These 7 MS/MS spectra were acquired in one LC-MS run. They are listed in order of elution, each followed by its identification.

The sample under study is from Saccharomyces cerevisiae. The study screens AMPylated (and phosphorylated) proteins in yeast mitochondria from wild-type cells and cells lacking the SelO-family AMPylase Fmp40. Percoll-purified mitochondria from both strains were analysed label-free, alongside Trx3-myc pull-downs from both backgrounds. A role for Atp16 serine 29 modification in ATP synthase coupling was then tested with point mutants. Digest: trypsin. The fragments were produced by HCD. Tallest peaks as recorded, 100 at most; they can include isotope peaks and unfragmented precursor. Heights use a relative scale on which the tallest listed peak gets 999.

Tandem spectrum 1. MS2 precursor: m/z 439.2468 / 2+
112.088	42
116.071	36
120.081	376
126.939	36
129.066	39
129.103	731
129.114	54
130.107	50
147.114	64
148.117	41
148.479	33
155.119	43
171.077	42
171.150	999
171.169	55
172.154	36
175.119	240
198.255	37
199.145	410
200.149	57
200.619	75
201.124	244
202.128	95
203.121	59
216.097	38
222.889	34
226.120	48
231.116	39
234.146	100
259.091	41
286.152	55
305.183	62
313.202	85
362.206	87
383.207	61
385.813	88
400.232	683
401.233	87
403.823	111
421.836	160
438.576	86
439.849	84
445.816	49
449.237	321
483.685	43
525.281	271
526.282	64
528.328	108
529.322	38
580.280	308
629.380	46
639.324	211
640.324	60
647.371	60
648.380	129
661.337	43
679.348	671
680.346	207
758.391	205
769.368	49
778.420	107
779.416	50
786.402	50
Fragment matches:
* 171.150 = a2
* 129.103 = y1-H2O
* 679.348 = y7
* 199.145 = b2
* 449.237 = y5
* 580.280 = y6
* 680.346 = y7 iso1
* 778.420 = y8
* 234.146 = y2
* 362.206 = y4
* 147.114 = y1
* 305.183 = y3
* 200.149 = b2 iso1
* 130.107 = y1-H2O iso1
* 779.416 = y8 iso1
* 661.337 = y7-H2O
* 172.154 = a2 iso1
Likeliest peptide: VVVMSGASK
Confidence: confident
Mods: none
Species: Saccharomyces cerevisiae
Residues the ladder does not order: none
Likely interfering peptide: RVGPDNFKPQR/3 at m/z 438.58, with y1 175.119, b3 313.202, y3 400.232, b5 525.281, y4 528.328, b6 639.324

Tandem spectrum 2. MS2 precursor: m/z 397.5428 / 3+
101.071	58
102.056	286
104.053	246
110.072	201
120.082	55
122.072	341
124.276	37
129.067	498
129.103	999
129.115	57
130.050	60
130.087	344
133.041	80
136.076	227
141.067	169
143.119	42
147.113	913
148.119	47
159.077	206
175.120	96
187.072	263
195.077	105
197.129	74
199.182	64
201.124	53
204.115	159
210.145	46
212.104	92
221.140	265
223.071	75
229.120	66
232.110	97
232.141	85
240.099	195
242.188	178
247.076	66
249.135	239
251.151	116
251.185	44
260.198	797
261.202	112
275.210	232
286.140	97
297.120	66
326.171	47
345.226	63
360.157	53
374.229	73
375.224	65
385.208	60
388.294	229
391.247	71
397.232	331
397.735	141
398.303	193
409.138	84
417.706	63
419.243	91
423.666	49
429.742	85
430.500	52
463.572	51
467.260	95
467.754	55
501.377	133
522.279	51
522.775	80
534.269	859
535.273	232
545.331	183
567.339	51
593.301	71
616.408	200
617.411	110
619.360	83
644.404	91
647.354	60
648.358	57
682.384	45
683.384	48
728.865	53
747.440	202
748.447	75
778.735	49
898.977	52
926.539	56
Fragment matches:
* 129.103 = y1-H2O
* 147.113 = y1
* 130.087 = y1-NH3
* 102.056 = a1
* 104.053 = immonium M
* 275.210 = y2
* 388.294 = y3
* 747.440 = y6
* 616.408 = y5
* 240.099 = b2-H2O
* 501.377 = y4
* 617.411 = y5 iso1
* 467.260 = y8^2
* 429.742 = y7-H2O^2
* 522.775 = y9-NH3^2
* 748.447 = y6 iso1
* 374.229 = y6^2
* 297.120 = b3-H2O
* 101.071 = immonium Q
* 522.279 = y9-H2O^2
* 148.119 = y1 iso1
Likeliest peptide: EQGEMDIIKK
Confidence: confident
Mods: none
Species: Saccharomyces cerevisiae
Residues the ladder does not order: E1-Q2, G3-E4

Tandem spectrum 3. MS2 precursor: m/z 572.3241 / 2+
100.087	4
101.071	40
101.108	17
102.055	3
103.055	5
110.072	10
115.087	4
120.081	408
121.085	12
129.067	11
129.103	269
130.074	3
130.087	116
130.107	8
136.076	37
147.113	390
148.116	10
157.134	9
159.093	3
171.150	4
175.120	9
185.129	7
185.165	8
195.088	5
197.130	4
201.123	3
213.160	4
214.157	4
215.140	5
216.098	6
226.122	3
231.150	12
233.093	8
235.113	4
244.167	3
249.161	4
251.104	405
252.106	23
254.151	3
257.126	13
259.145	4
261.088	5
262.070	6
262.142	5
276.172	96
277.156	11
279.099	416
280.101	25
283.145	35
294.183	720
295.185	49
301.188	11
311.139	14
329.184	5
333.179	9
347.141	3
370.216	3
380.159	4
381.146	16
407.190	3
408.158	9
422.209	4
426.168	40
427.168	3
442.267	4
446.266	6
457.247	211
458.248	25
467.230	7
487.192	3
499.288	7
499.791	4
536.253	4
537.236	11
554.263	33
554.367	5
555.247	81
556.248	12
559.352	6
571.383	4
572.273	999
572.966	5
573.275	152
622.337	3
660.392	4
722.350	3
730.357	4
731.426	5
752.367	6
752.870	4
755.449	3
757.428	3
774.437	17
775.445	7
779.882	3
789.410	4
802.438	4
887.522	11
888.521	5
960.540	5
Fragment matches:
* 147.113 = y1
* 129.103 = y1-H2O
* 457.247 = b5
* 130.087 = y1-NH3
* 101.071 = a2
* 458.248 = b5 iso1
* 774.437 = y7
* 101.108 = immonium K
* 257.126 = b3
* 129.067 = b2
* 887.522 = y8
* 148.116 = y1 iso1
* 333.179 = y3
* 130.107 = y1-H2O iso1
* 499.288 = y9-H2O^2
* 775.445 = y7 iso1
* 559.352 = y5
* 446.266 = y4
* 262.142 = y2
* 329.184 = int(QLS)
* 888.521 = y8 iso1
* 499.791 = y9-H2O^2 iso1
* 442.267 = int(LSQL)
Likeliest peptide: GAQLSQLLADK
Confidence: confident
Mods: none
Species: Saccharomyces cerevisiae
Residues the ladder does not order: G1-A2

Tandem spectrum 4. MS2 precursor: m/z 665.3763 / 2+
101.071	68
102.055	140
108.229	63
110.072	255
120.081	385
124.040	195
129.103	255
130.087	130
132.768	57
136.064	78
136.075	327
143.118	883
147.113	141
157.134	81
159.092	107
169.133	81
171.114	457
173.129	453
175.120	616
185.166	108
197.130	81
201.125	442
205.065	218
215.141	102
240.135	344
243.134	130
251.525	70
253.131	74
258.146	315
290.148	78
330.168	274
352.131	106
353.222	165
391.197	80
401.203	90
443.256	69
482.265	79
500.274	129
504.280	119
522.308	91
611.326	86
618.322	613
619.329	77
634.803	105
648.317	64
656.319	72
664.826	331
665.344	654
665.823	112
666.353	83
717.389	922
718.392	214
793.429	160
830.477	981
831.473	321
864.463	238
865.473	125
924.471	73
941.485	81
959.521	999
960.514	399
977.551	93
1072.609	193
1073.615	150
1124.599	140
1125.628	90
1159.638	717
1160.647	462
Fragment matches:
* 959.521 = y8
* 830.477 = y7
* 717.389 = y6
* 143.118 = a2
* 1159.638 = y10
* 175.120 = y1
* 618.322 = y5
* 1160.647 = y10 iso1
* 171.114 = b2
* 173.129 = int(SL-CO)
* 201.125 = int(SL)
* 240.135 = b3-H2O
* 831.473 = y7 iso1
* 258.146 = b3
* 330.168 = int(SLE)
* 718.392 = y6 iso1
* 1072.609 = y9
* 353.222 = b4-H2O
* 1073.615 = y9 iso1
* 102.055 = immonium E
* 243.134 = int(LE)
* 500.274 = b5
* 504.280 = y4
* 215.141 = int(IT)
* 197.130 = int(IT-H2O)
* 391.197 = y3
* 482.265 = b5-H2O
* 290.148 = y2
* 619.329 = y5 iso1
* 443.256 = int(SLEI)
Likeliest peptide: AVSLEIVNITDR
Confidence: confident
Mods: none
Species: Saccharomyces cerevisiae
Residues the ladder does not order: A1-V2

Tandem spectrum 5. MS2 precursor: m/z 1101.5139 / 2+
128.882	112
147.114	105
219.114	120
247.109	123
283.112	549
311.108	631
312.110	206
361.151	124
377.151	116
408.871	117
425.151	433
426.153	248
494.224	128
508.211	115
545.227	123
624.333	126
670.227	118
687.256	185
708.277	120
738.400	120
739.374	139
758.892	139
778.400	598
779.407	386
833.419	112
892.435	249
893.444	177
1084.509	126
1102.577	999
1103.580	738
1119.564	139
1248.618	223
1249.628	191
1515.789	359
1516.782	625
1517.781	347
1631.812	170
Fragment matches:
* 311.108 = b2
* 1516.782 = y13 iso1
* 778.400 = y6
* 283.112 = a2
* 425.151 = b3
* 779.407 = y6 iso1
* 1515.789 = y13
* 1517.781 = y13 iso2
* 892.435 = y7
* 426.153 = b3 iso1
* 1248.618 = y10
* 312.110 = b2 iso1
* 1249.628 = y10 iso1
* 687.256 = b5
* 893.444 = y7 iso1
* 1119.564 = y9
* 361.151 = b3-CH4SO
* 247.109 = b2-CH4SO
* 670.227 = b5-NH3
* 377.151 = int(NFD)
* 147.114 = y1
Likeliest peptide: M(+15.99)YNFDPAVENINPEYLEK
Confidence: probable
Mods: oxidation on M1
Species: Saccharomyces cerevisiae
Residues the ladder does not order: M1-Y2, F4-D5, P6-V8, N10-I11, P13-E17

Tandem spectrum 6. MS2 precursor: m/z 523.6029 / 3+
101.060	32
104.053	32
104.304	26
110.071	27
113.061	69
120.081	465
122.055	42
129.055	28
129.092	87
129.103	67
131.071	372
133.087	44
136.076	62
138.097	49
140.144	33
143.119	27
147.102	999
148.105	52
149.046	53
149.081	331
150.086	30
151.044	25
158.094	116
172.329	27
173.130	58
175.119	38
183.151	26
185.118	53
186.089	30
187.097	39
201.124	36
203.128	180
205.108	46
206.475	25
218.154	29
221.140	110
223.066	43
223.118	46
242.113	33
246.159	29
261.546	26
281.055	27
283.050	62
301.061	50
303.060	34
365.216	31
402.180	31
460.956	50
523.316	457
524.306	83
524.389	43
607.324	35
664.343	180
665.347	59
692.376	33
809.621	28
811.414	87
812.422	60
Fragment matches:
* 120.081 = immonium F
* 664.343 = y7
* 158.094 = a2
* 811.414 = y8
* 129.103 = y1-H2O
* 812.422 = y8 iso1
* 665.347 = y7 iso1
* 201.124 = y2-NH3
* 607.324 = y6
* 242.113 = int(PGS)
* 365.216 = y3
* 186.089 = b2
* 218.154 = y2
Likeliest peptide: NAPGSFALFGGNAFAK
Confidence: probable
Mods: none
Species: Saccharomyces cerevisiae
Residues the ladder does not order: N1-A2, P3-L8, G11-A13, A15-K16

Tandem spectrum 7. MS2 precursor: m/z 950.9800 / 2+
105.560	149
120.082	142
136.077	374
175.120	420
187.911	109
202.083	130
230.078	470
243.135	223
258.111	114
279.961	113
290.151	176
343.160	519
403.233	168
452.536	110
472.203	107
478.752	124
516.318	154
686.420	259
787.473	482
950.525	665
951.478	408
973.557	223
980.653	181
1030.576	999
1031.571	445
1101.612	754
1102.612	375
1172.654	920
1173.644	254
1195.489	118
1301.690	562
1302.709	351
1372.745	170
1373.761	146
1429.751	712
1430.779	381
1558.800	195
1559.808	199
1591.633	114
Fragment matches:
* 1030.576 = y9
* 1172.654 = y11
* 1101.612 = y10
* 1429.751 = y14
* 1301.690 = y12
* 343.160 = b3
* 787.473 = y7
* 230.078 = b2
* 1031.571 = y9 iso1
* 175.120 = y1
* 1102.612 = y10 iso1
* 686.420 = y6
* 243.135 = int(LE)
* 973.557 = y8
* 1559.808 = y15 iso1
* 1558.800 = y15
* 290.151 = y2
* 1372.745 = y13
* 403.233 = y3
* 516.318 = y4
* 202.083 = a2
* 258.111 = int(EGA)
* 472.203 = b4
Likeliest peptide: NDLEGAEAAGWTGILLDR
Confidence: confident
Mods: none
Species: Saccharomyces cerevisiae
Residues the ladder does not order: N1-D2, G13-I14